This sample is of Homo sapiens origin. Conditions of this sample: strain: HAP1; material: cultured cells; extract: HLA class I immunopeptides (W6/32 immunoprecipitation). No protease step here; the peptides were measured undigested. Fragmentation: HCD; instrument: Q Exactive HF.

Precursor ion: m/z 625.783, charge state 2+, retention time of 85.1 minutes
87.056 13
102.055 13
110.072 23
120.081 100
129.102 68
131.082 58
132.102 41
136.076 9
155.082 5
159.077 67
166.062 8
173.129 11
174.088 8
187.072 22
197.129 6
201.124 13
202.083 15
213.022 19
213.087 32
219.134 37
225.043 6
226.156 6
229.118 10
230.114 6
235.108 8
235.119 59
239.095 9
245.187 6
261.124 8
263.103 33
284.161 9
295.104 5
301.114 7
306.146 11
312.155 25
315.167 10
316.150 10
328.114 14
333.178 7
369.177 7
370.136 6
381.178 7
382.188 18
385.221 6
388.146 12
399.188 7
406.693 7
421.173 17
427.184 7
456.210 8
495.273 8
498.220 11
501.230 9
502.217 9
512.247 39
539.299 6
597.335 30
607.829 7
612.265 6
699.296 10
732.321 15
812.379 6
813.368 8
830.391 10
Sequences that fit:
1. SAFDPDVGENSL	near certain
Formula: C53H79N13O22
Monoisotopic mass: 1249.5463 Da
Explained intensity: 50%
Source protein: Protocadherin-18 (PCDH18, Q9HCL0)
Residues the ladder does not order: S1-A2, P5-V7, G8-E9
Matched peaks: 87.056 (Imm-N); 102.055 (Imm-E); 120.081 (Imm-F); 131.082 (a2); 132.102 (y1); 159.077 (b2); 201.124 (y2-H2O); 219.134 (y2); 301.114 (internal-GEN); 306.146 (b3); 312.155 (internal-PDV); 315.167 (y3-H2O); 316.150 (y3-NH3); 328.114 (internal-DPD); 333.178 (y3); 369.177 (internal-PDVG); 388.146 (internal-GENS); 421.173 (b4); 427.184 (internal-DPDV); 498.220 (internal-PDVGE); 501.230 (y5-H2O); 502.217 (y5-NH3); 612.265 (internal-PDVGEN); 732.321 (b7); 812.379 (y8-H2O); 813.368 (y8-NH3); 830.391 (y8)